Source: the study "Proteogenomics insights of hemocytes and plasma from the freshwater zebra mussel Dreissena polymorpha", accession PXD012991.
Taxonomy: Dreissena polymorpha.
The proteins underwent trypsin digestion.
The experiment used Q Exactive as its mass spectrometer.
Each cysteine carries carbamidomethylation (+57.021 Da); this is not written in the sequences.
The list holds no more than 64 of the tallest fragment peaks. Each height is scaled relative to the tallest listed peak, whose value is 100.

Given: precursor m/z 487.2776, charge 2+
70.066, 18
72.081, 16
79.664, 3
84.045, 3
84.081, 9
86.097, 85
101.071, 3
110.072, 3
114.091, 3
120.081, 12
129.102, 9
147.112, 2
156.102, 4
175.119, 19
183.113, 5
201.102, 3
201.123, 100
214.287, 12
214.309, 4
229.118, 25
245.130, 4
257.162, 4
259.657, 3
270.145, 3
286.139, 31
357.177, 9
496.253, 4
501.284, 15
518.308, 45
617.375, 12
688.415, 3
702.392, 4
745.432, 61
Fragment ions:
175.119 → y1 +R
518.308 → y4 +PFV
259.657 → y4(2+)
617.375 → y5 +V
688.415 → y6 +A
745.432 → y7 +G
229.118 → b2 +DL
286.139 → b3 +G
357.177 → b4 +A
257.162 → y2-NH3
501.284 → y4-NH3
201.123 → a2
245.130 → PF internal
70.066 → imm. P
72.081 → imm. V
86.097 → imm. L/I
120.081 → imm. F
Putative peptide: DLGAVPFVR - near certain, 99%
Modified residues: none; Chemical formula: C45H72N12O12; Share of listed intensity explained: 87%; Backbone bonds with an ion: 5 of 8; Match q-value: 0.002; Neutral mass: 972.541 Da; Residues whose order the peaks leave open: D1-L2, P6-V8